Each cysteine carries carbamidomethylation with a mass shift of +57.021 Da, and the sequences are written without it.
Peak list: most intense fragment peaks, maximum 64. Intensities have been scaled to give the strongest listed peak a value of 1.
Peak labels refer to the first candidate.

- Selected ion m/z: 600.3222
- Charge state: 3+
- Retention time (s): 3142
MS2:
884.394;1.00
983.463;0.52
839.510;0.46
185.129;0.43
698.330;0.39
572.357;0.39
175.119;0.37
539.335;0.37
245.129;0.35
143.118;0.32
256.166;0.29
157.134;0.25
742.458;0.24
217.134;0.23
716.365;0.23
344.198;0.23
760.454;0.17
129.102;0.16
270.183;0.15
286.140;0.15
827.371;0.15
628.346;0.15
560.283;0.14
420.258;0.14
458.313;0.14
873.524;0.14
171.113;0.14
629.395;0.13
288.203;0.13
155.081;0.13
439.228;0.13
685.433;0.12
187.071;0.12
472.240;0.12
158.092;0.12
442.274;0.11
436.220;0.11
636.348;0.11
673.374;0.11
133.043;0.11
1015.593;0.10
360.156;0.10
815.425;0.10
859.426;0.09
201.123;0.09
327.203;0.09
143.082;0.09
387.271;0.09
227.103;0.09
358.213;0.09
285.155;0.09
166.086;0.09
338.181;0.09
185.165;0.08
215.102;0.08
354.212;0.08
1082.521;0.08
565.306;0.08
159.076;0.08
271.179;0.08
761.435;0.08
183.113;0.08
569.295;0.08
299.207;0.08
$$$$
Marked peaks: y1 +R 175.119, y2 +I 288.203, y3 +V 387.271, y4 +A 458.313, y5 +N 572.357, y6 +L 685.433, y7 +G 742.458, y8 +P 839.510, y8^2+ 420.258, b2 +IG 171.113, b3 +V 270.183, y1-17 158.092, y2-17 271.179, a2 143.118, GLN internal 285.155, imm(C(cam)) 133.043
Top candidate: IGVLTSGGDCPGLNAVIR
P(correct): 99%
PTMs: only the fixed ones; Formula: C76H131N23O25S; Error: +2.3 ppm; Intensity explained: 27%; Precursor neutral mass: 1797.945 Da
Looks chimeric with: LAAALMGIQAIK (2+), giving b2 185.129, b3 256.166, b4 327.203, b7 628.346, y6 629.395, y8 873.524, y10 1015.593

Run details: The origin of the sample is Streptomyces peucetius subsp. caesius. enzyme=trypsin. Instrument: Q Exactive HF, HCD.